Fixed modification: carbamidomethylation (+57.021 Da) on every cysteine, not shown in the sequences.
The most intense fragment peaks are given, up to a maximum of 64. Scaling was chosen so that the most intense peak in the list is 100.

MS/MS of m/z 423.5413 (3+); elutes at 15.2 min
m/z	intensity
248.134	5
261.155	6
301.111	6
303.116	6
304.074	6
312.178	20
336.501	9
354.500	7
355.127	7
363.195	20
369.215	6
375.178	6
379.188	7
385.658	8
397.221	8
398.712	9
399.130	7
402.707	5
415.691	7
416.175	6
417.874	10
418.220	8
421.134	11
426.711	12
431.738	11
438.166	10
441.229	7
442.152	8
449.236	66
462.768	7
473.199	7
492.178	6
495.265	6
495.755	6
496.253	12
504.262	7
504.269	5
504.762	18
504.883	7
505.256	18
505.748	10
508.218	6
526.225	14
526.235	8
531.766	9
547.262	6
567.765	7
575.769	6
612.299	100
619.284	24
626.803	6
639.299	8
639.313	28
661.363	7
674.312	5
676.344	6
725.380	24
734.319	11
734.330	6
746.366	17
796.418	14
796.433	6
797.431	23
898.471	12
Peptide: QDQTALYHHR
Estimated probability: 0.99
Chemical formula: C54H81N19O17 | Precursor mass error: -2.9 ppm | Intensity explained: 42% | Bond coverage: 5 of 9 | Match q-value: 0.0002 | Protein's organism: Candidatus Lokiarchaeum | Neutral mass: 1267.602 Da
Fragment assignments:
312.178	y2
449.236	y3
612.299	y4
725.380	y5
363.195	y5++
796.418	y6
398.712	y6++
473.199	b4
504.262	y8-H2O++
355.127	b3-NH3
526.225	b5-H2O
639.313	b6-H2O
416.175	internal-DQTA

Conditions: Species: Candidatus Lokiarchaeum ossiferum. Sample details: material: formaldehyde-crosslinked cell lysate; treatment: anti-Lokiactin antibody pull-down; extract: immunoprecipitation, on-bead digest. Enzyme: trypsin. Tandem mass spectra were obtained on timsTOF HT.